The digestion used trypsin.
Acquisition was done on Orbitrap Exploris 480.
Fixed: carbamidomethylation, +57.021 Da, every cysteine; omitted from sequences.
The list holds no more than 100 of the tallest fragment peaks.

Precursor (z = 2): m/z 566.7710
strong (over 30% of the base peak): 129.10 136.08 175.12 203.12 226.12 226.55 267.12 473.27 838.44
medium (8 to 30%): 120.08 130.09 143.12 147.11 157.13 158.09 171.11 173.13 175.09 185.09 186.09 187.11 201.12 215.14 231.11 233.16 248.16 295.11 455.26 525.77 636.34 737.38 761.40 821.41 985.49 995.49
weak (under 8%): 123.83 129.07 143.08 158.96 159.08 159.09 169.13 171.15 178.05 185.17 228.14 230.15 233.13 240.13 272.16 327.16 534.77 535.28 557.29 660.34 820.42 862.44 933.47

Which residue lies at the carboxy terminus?
Lysine, i.e. K.

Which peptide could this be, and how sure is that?
M(+15.99)FTTYPQTK
Probability: 99%
Other candidates: n/a

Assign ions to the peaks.
473.27 = y4, 267.12 = a2, 136.08 = immonium Y, 129.10 = y1-H2O, 226.12 = int(PQ), 838.44 = y7, 120.08 = immonium F, 295.11 = b2, 737.38 = y6, 231.11 = b2-CH4SO, 147.11 = y1, 636.34 = y5, 248.16 = y2, 821.41 = y7-NH3, 455.26 = y4-H2O, 985.49 = y8, 130.09 = y1-NH3, 820.42 = y7-H2O, 534.77 = prec-CH4SO²⁺, 230.15 = y2-H2O, 228.14 = y4-H2O²⁺

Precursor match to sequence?
Since the calculated m/z is 566.7708, the error works out to +0.4 ppm.

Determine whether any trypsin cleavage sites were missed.
Missed sites: 0.